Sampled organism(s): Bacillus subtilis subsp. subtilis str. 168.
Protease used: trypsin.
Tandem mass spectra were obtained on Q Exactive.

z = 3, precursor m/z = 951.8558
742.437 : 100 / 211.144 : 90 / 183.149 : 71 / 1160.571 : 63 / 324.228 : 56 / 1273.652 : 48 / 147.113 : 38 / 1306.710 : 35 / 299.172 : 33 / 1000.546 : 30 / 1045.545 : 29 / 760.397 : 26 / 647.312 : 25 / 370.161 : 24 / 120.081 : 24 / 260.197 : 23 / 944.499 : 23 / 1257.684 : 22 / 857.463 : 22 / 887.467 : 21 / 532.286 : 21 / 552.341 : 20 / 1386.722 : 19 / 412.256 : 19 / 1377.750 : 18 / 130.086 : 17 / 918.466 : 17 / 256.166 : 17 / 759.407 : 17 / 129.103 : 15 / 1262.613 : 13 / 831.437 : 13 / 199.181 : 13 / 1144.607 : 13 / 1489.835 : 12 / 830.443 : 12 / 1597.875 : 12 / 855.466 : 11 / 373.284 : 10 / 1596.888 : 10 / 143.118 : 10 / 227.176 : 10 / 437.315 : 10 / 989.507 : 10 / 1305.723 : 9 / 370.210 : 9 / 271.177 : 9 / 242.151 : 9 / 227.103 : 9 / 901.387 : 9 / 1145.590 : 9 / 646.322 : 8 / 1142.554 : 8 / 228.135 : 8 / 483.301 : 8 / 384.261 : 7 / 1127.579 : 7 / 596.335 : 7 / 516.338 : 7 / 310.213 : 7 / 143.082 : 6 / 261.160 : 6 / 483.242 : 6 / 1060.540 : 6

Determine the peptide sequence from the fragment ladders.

The precursor at m/z 951.8558, charge 3+, has a neutral mass of 2852.546 Da.

Here is the y series, read from the C-terminus and starting from water plus a proton (19.018):
y1 147.113: +128.095 = K
y2 260.197: +113.084 = L/I
y3 373.284: +113.087 = L/I
y4 516.338: +143.054 = E(+14.02)
y6 742.437: +226.099 = a gap (could be E + P, in either order)
y7 857.463: +115.026 = D
y8 944.499: +87.036 = S
y9 1045.545: +101.046 = T
y10 1160.571: +115.026 = D
y11 1273.652: +113.081 = L/I
y12 1386.722: +113.070 = L/I
Final y -> MH+: 1466.83 = residues left unassigned

The b-ion series, read from the N-terminus, with a start of 1.007 (one proton):
b2 143.082: +142.075 = a mass that would fit A + A
b3 256.166: +113.084 = L/I
b? 646.322: +390.156 = residues left unassigned
b? 759.407: +113.085 = L/I
b? 830.443: +71.036 = A
b? 887.467: +57.024 = G
b? 1000.546: +113.079 = L/I
b? 1144.607: +144.061 = a gap (could be G + S, in either order)
b? 1257.684: +113.077 = L/I

Joining the ladders at b 1257.684 and y 1386.722: 210.15 = a gap (could be L/I + P, in either order)

Reading, N- to C-terminus: <142.075>L<390.156>LAGL<144.061>L<210.15>LLDTSD<226.099>E(+14.02)LLK (unresolved stretches are given as masses). L = Leu or Ile.

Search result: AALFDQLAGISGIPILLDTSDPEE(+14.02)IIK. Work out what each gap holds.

142.075: AA, 142.074 by calculation
390.156: FDQ, 390.154 by calculation
144.061: SG, 144.053 by calculation
210.15: PI, 210.137 by calculation
226.099: PE, 226.095 by calculation
Its calculated mass is 2852.542 Da, and the precursor gives 2852.546.

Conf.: 85%
What each peak is: [(147.113, "y1 +K"), (260.197, "y2 +I"), (373.284, "y3 +I"), (516.338, "y4 +E(+14.02)"), (742.437, "y6 +PE"), (857.463, "y7 +D"), (944.499, "y8 +S"), (1045.545, "y9 +T"), (1160.571, "y10 +D"), (1273.652, "y11 +L"), (1386.722, "y12 +L"), (1596.888, "y14 +PI"), (143.082, "b2 +AA"), (256.166, "b3 +L"), (646.322, "b6 +FDQ"), (759.407, "b7 +L"), (830.443, "b8 +A"), (887.467, "b9 +G"), (1000.546, "b10 +I"), (1144.607, "b12 +SG"), (1257.684, "b13 +I"), (129.103, "y1-H2O"), (130.086, "y1-NH3"), (1142.554, "y10-H2O"), (1127.579, "b12-NH3"), (183.149, "IP-CO internal"), (199.181, "IL-CO internal"), (211.144, "IP internal"), (227.103, "PE internal"), (227.176, "IL internal"), (242.151, "QL internal"), (261.160, "LF internal"), (324.228, "IPI internal"), (370.161, "PEE(+14.02) internal"), (370.210, "QLAG internal"), (437.315, "IPIL internal"), (552.341, "PILLD internal"), (596.335, "PEE(+14.02)II internal"), (120.081, "immonium F")]